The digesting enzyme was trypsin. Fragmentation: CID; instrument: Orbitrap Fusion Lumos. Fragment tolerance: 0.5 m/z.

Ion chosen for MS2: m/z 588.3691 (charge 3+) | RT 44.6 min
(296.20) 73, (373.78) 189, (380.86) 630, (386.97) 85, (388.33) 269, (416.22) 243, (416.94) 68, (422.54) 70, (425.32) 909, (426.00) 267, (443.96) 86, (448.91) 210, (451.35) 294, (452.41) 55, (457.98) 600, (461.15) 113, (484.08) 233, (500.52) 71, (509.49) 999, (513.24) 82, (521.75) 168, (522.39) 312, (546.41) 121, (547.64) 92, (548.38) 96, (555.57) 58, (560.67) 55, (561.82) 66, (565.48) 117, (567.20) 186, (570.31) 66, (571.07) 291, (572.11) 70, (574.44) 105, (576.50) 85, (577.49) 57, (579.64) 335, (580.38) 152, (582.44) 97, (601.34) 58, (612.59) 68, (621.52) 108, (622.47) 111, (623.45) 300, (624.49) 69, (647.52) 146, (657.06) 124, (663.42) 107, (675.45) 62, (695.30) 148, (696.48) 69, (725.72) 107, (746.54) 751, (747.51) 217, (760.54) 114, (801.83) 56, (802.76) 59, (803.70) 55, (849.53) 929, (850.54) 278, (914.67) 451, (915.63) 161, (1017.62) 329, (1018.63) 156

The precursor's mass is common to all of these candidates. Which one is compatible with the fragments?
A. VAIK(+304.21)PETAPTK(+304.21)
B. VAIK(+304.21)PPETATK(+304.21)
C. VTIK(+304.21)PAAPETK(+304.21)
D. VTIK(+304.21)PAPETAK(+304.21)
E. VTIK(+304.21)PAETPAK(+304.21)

VTIK(+304.21)PAPETAK(+304.21), choice D. The number of matched b and y ions is 3 for A, 4 for B, 13 for C, 17 for D and 15 for E.

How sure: confident, 99%
Fragment annotation: 296.20 is b3-H2O, 373.78 is b4++, 422.54 is b5++, 425.32 is y5++, 448.91 is b6-H2O++, 451.35 is y1, 452.41 is y1 isotope, 457.98 is b6++, 461.15 is y6++, 500.52 is y7-H2O++, 509.49 is y7++, 522.39 is y2, 571.07 is b8++, 582.44 is prec-H2O+++, 612.59 is b9-H2O++, 621.52 is b9++, 623.45 is y3, 624.49 is y3 isotope, 657.06 is b10++, 725.72 is y8++, 746.54 is b4, 747.51 is b4 isotope, 849.53 is y5, 850.54 is y5 isotope, 914.67 is b6, 915.63 is b6 isotope, 1017.62 is y7, 1018.63 is y7 isotope